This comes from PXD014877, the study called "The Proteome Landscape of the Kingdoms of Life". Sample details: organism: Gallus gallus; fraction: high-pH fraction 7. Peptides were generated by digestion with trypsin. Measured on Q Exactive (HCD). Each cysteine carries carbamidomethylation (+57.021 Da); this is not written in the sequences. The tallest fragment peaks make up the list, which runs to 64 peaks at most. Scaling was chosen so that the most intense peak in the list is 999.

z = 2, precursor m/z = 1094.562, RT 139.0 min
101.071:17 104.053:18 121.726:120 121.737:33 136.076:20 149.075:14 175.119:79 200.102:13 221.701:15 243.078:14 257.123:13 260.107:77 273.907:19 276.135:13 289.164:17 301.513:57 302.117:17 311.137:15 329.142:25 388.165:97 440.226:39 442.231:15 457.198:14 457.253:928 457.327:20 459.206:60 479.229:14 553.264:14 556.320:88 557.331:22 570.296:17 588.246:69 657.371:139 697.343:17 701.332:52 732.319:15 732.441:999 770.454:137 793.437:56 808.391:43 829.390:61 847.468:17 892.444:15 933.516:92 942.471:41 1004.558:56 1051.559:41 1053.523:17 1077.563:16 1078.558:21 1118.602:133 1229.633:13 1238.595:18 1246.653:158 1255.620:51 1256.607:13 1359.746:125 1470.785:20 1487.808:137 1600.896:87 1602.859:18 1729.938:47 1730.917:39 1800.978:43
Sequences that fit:
1. MQQAELQLQNAYLTVPANR (prob. 0.99)
Mods: none; Calculated mass: 2187.1106 Da; Share of listed intensity explained: 63%; Order taken from the database: M1-Q2, P16-A17
Peak identities: 175.119 y1, 289.164 y2, 457.253 y4, 556.320 y5, 657.371 y6, 770.454 y7, 933.516 y8, 1004.558 y9, 1118.602 y10, 1246.653 y11, 1359.746 y12, 1487.808 y13, 1600.896 y14, 1729.938 y15, 1800.978 y16, 260.107 b2, 388.165 b3, 459.206 b4, 588.246 b5, 701.332 b6, 829.390 b7, 942.471 b8, 1255.620 b11, 440.226 y4-NH3, 1229.633 y11-NH3, 1470.785 y13-NH3, 243.078 b2-NH3, 1053.523 b9-NH3, 1238.595 b11-NH3, 200.102 internal-QA, 257.123 internal-QQ, 442.231 internal-QAEL, 101.071 immonium Q, 104.053 immonium M, 136.076 immonium Y